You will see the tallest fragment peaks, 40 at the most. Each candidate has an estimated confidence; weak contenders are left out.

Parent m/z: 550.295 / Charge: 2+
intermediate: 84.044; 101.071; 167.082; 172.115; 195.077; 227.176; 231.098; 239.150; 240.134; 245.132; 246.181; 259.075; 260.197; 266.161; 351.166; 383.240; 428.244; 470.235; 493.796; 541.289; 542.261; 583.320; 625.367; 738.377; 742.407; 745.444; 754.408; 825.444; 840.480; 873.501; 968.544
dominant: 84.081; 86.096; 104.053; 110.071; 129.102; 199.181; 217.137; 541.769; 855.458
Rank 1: MLTEIEHKV, 99%
Monoisotopic mass: 1098.5743 Da; Intensity explained: 46%; Bond coverage: 6 of 8; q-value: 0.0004; Protein match: Nesprin-2 (SYNE2, Q8WXH0)
Assignments: 84.044 = immonium E-H2O, 84.081 = immonium K-NH3, 86.096 = immonium L/I, 104.053 = immonium M, 110.071 = immonium H, 217.137 = a2, 245.132 = b2, 246.181 = y2, 383.240 = y3, 541.289 = precursor-H2O 2+, 625.367 = y5, 754.408 = y6, 855.458 = y7, 968.544 = y8

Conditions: Species of origin: Homo sapiens. Conditions of this sample: run type: fraction series; strain: SK-N-MC expressing HLA-A*02:01; material: cells; health: Ewing sarcoma; treatment: interferon gamma; dose: 100 IU/mL; time: 24 h; extract: HLA class I peptides (bb7.2 immunoprecipitation); fraction: 7. Undigested sample; no protease applied. The mass spectrometer used was Orbitrap Fusion, with HCD as the fragmentation method.